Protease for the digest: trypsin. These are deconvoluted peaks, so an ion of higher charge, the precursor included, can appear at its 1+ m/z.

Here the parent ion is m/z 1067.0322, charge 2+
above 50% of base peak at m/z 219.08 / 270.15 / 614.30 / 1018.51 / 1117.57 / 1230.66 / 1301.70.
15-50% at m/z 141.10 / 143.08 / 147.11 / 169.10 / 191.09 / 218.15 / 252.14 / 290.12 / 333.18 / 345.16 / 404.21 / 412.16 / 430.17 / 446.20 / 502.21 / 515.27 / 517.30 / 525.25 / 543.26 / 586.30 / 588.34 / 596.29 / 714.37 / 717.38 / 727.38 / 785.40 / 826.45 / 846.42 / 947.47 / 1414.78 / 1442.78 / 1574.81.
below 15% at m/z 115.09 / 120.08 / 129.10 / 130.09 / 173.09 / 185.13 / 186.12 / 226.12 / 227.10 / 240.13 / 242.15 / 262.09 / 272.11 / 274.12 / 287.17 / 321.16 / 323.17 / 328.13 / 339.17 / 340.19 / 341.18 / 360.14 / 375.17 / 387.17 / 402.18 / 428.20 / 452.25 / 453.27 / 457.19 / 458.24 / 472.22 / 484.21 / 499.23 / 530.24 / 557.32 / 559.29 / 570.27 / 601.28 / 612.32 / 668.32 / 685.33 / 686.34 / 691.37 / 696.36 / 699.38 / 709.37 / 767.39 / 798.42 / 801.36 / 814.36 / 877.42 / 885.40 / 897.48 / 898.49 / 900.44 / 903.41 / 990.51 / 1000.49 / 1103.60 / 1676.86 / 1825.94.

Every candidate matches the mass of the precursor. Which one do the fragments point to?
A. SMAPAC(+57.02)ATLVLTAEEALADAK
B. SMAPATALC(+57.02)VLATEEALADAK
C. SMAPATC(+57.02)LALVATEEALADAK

Candidate C: SMAPATC(+57.02)LALVATEEALADAK. Series b and y, matched ions: 14 for A, 16 for B and 20 for C.

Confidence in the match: firm
Matched peaks: [(1018.51, "y10"), (614.30, "int(PATC(+57.02)LA)"), (1117.57, "y11"), (270.15, "int(PAT)"), (219.08, "b2"), (1301.70, "y13"), (1230.66, "y12"), (430.17, "int(PATC(+57.02))"), (169.10, "int(AP)"), (252.14, "int(PAT-H2O)"), (218.15, "y2"), (404.21, "y4"), (191.09, "a2"), (947.47, "y9"), (543.26, "int(PATC(+57.02)L)"), (588.34, "y6"), (333.18, "y3"), (517.30, "y5"), (345.16, "int(C(+57.02)LA)"), (141.10, "int(AP-CO)"), (717.38, "y7"), (290.12, "b3"), (1414.78, "y14"), (446.20, "int(ATC(+57.02)L)"), (147.11, "y1"), (846.42, "y8"), (1574.81, "y15"), (129.10, "y1-H2O"), (262.09, "int(TC(+57.02))"), (240.13, "int(APA)"), (341.18, "int(APAT)"), (360.14, "int(TEE)"), (375.17, "int(TC(+57.02)L)"), (814.36, "b8-H2O"), (274.12, "int(C(+57.02)L)"), (1000.49, "y10-H2O"), (130.09, "y1-NH3"), (458.24, "int(C(+57.02)LAL)"), (559.29, "y11++"), (1825.94, "y18-H2O"), (173.09, "int(AT)"), (387.17, "b4"), (885.40, "b9-H2O"), (272.11, "b3-H2O"), (903.41, "b9"), (185.13, "int(LA)")]